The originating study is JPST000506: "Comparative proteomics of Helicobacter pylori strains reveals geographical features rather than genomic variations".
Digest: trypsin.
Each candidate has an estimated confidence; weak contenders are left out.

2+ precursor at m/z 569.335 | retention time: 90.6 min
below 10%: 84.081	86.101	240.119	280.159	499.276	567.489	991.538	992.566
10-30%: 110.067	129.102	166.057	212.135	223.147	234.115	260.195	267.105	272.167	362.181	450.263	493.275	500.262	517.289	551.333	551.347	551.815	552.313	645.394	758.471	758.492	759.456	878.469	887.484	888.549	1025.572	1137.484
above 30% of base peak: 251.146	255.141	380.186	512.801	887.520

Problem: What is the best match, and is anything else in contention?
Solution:
1) LHEIKQELK 0.99

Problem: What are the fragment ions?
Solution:
m/z 84.081: Imm-K-NH3
m/z 129.102: y1-H2O
m/z 251.146: b2
m/z 260.195: y2
m/z 267.105: int HE
m/z 362.181: b3-H2O
m/z 380.186: b3
m/z 493.275: b4
m/z 499.276: y4-H2O
m/z 500.262: y4-NH3
m/z 512.801: y8^2
m/z 517.289: y4
m/z 645.394: y5
m/z 758.471: y6
m/z 878.469: b7
m/z 887.520: y7
m/z 991.538: b8

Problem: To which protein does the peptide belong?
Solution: RNA-binding protein KhpB N-terminal domain-containing protein (HPATCC43504_01599, A0AAD1G4L4, Helicobacter pylori), residues 120 to 128 (not unique: other genes encoding it, 36).